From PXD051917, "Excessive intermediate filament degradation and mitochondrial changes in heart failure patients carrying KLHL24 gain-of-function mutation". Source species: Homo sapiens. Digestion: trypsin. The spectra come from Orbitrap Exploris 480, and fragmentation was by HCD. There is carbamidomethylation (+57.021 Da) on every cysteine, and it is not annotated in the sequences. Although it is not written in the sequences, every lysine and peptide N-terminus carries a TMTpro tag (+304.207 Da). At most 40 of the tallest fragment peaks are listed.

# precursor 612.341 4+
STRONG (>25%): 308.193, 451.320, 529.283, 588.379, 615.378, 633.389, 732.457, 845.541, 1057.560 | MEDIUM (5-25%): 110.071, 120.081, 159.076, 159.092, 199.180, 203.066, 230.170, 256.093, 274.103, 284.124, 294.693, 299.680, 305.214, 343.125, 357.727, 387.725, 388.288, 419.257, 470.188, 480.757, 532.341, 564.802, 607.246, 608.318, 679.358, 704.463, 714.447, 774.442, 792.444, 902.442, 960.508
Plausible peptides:
1. NLTVILSDASAPGEGEHK (0.99)
Cleavages seen: 12 of 17 | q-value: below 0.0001 | Protein: 5'-3' exoribonuclease 2 (XRN2, Q9H0D6) | Protein's organism: Homo sapiens | Neutral mass: 2445.335 Da | Order not fixed by the main ion series: L6-A9, G13-E14, G15-E16
Ion assignments: Imm-H 110.07, internal-AS 159.08, internal-SD 203.07, internal-SDA-H2O 256.09, internal-SDA 274.10, internal-PGE 284.12, y2 2+ 294.69, intact tag 305.21, y4 2+ 387.73, b1 419.26, y1 451.32, internal-PGEGE 470.19, y6 2+ 480.76, y7 2+ 529.28, b2 532.34, y8 2+ 564.80, y2 588.38, internal-PGEGEH 607.25, y9 2+ 608.32, b3-H2O 615.38, b3 633.39, a4 704.46, b4-H2O 714.45, b4 732.46, y4 774.44, b5 845.54, y6 960.51, y7 1057.56